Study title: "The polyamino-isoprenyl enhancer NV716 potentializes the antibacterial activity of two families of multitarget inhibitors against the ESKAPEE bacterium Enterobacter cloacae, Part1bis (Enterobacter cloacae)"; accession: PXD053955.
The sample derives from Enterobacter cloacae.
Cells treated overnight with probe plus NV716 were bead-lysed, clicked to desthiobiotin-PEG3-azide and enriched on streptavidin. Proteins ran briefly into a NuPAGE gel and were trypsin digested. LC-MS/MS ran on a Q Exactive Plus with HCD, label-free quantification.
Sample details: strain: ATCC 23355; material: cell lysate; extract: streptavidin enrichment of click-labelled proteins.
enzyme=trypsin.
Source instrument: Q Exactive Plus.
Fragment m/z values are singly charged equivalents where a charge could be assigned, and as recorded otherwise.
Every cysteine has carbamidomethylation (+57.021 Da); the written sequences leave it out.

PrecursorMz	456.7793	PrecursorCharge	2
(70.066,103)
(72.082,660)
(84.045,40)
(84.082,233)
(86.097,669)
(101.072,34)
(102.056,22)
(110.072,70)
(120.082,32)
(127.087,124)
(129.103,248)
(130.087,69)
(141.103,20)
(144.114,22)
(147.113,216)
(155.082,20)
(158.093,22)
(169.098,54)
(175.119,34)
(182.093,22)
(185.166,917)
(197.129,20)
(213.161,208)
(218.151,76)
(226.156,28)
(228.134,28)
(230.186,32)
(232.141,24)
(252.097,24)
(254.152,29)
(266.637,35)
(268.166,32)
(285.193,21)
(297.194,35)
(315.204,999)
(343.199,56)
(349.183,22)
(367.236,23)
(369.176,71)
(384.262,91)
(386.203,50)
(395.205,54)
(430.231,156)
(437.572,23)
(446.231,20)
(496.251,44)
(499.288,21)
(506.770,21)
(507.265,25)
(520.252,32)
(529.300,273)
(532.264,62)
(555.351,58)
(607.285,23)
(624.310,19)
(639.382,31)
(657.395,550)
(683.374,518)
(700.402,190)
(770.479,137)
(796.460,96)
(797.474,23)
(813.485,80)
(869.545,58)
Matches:
1. VIK[Carbamyl]VDPAK - probable, 90%
Calculated monoisotopic mass: 911.5440 Da; Error: +0.0 ppm; Explained intensity: 75%; Cleavages seen: 7 of 7; Order not fixed by the main ion series: none
Marked peaks: 70.066: Imm-P | 72.082: Imm-V | 84.082: Imm-K-17 | 86.097: Imm-L/I | 129.103: y1-18 | 130.087: y1-17 | 141.103: PA-28 internal | 147.113: y1 | 169.098: PA internal | 185.166: a2 | 213.161: b2 | 218.151: y2 | 285.193: IK[Carbamyl] internal | 297.194: y3-18 | 315.204: y3 | 367.236: b3-17 | 384.262: b3 | 386.203: K[Carbamyl]VD internal | 430.231: y4 | 499.288: IK[Carbamyl]VD internal | 529.300: y5 | 683.374: y6-17 | 700.402: y6 | 796.460: y7-17 | 813.485: y7